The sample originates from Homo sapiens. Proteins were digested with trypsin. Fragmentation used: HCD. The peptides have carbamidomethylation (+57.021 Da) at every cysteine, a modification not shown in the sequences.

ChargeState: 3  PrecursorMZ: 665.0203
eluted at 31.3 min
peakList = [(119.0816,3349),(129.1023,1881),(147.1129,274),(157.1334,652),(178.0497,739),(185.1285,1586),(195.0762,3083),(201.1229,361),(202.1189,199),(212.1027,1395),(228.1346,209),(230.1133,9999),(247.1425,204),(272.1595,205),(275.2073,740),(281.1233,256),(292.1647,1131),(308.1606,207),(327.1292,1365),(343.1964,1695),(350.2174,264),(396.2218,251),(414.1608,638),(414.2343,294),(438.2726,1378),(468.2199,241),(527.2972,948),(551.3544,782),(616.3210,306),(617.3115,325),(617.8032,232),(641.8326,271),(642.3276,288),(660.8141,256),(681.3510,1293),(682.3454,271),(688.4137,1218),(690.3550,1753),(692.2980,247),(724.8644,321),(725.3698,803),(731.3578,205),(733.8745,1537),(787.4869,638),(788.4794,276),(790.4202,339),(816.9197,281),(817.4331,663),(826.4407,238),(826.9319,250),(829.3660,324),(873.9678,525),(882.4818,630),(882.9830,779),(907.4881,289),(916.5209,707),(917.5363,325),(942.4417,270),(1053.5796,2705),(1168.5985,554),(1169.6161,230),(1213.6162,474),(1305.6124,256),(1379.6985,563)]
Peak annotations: y1 147.1129 | y2 275.2073 | y3 438.2726 | y4 551.3544 | y5 688.4137 | y6 787.4869 | y7 916.5209 | y8 1053.5796 | y8²⁺ 527.2972 | y9 1168.5985 | y10²⁺ 641.8326 | y11 1379.6985 | y11²⁺ 690.3550 | y12²⁺ 733.8745 | y13²⁺ 790.4202 | y15²⁺ 882.4818 | b2 230.1133 | b3 343.1964 | b4 414.2343 | y1-H2O 129.1023 | y11-H2O²⁺ 681.3510 | y12-H2O²⁺ 724.8644 | y12-NH3²⁺ 725.3698 | y14-H2O²⁺ 816.9197 | y14-NH3²⁺ 817.4331 | y15-NH3²⁺ 873.9678 | b2-H2O 212.1027 | b4-H2O 396.2218 | a2 202.1189 | internal IA-CO 157.1334 | internal IA 185.1285 | internal LS 201.1229 | internal ALS 272.1595 | internal YK 292.1647 | internal PNN[+0.9840] 327.1292 | internal VHI 350.2174 | internal SPNN[+0.9840] 414.1608 | internal PNN[+0.9840]HEV 692.2980 | y15²⁺ M+1 882.9830
Putative peptide: TQIALSPNN[+0.9840]HEVHIYKK - good, 85%; alternatively TQIALSPN[+0.9840]NHEVHIYKK - speculative, 15%
The doubt is over which residue is modified.
PTMs: deamidation on N9
Chemical formula: C89H141N25O27
Mass error: -1.9 ppm
Intensity explained: 76%
Backbone bonds with an ion: 15 of 16
Protein: Actin-related protein 2/3 complex subunit 1A (ARPC1A, Q92747)